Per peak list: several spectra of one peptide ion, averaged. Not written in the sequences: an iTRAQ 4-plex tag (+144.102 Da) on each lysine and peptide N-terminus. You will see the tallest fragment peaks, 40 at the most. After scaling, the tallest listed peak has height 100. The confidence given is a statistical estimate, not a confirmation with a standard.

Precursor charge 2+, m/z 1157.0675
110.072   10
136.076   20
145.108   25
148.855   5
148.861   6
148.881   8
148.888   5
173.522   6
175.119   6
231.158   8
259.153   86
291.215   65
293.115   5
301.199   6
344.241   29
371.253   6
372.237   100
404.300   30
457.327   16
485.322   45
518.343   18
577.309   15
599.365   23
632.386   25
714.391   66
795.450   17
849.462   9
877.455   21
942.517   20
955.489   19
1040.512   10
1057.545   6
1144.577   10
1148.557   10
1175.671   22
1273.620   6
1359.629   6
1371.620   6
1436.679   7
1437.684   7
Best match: NIINDYYESDFYNNIK (prob. 0.99)
Modified residues: only the fixed ones
Monoisotopic mass: 2312.1205 Da
Intensity explained: 85%
Cleavages seen: 15 of 15
Order not fixed by the main ion series: none
Fragment annotation: 291.215 [y1], 404.300 [y2], 518.343 [y3], 632.386 [y4], 795.450 [y5], 942.517 [y6], 1057.545 [y7], 1144.577 [y8], 1273.620 [y9], 1436.679 [y10], 259.153 [b1], 372.237 [b2], 485.322 [b3], 599.365 [b4], 714.391 [b5], 877.455 [b6], 1040.512 [b7], 1371.620 [b10], 231.158 [a1], 344.241 [a2], 457.327 [a3], 849.462 [a6], 1148.557 [parent-NH3^2+], 293.115 [internal YE], 136.076 [Imm-Y], 145.108 [whole tag], 1437.684 [y10 M+1]

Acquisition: Origin (species): Plasmodium falciparum. How were the ions fragmented? By HCD.